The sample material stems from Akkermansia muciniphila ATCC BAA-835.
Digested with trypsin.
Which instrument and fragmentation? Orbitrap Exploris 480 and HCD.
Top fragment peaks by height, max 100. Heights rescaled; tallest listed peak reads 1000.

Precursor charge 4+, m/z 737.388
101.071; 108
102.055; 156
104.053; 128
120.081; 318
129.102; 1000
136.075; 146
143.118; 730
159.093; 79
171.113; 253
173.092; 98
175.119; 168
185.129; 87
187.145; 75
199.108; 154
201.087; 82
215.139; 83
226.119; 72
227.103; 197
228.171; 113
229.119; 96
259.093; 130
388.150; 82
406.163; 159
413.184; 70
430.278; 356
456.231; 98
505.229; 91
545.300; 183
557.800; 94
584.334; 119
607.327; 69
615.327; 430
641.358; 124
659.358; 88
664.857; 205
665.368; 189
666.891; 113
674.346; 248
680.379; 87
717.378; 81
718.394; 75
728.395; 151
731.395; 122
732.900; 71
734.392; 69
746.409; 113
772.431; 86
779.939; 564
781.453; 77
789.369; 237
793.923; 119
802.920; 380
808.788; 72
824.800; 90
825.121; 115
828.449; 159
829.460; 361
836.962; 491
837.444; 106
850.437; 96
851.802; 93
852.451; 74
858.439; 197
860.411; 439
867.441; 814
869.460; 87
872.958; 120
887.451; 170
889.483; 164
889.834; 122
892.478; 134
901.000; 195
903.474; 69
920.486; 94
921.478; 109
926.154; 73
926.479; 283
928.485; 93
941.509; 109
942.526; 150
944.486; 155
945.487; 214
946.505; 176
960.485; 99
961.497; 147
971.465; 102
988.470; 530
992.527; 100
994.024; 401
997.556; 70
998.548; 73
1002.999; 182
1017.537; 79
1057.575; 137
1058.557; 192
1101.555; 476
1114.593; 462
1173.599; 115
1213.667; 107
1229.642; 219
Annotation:
867.441,y15²⁺
143.118,a2
988.470,y9
1101.555,y10
1114.593,b12
860.411,y8
615.327,y11²⁺
802.920,y14²⁺
829.460,b9
430.278,y4
120.081,F immonium
171.113,b2
674.346,y6
789.369,y7
1229.642,y11
945.487,y17²⁺
664.857,y12²⁺
858.439,y15-H2O²⁺
545.300,y5
1002.999,y18²⁺
175.119,y1
406.163,int. EEF
102.055,E immonium
1057.575,b11
259.093,int. EE
793.923,y14-H2O²⁺
228.171,int. VK
101.071,Q immonium
1213.667,b13
456.231,b5-H2O
850.437,b17-H2O²⁺
229.119,int. LD
557.800,b12²⁺
505.229,int. VEEF
659.358,b7
388.150,int. EEF-H2O
926.154,y26³⁺
607.327,b13²⁺
Candidates, best first: {"GICSIKGGLLDGVEEFVKIQADEDGVVR": "99%"}
Modifications: none
Chemical formula: C128H212N34O43S
Share of listed intensity explained: 50%
Bonds covered: 18 of 27
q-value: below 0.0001
Source protein: Nucleotidyl transferase domain-containing protein (Amuc_0031, B2UL89)
Organism: Akkermansia muciniphila
Neutral mass: 2945.523 Da
Order not fixed by the main ion series: G1-I2, C3-G7, G8-L9, E15-F16, G25-V27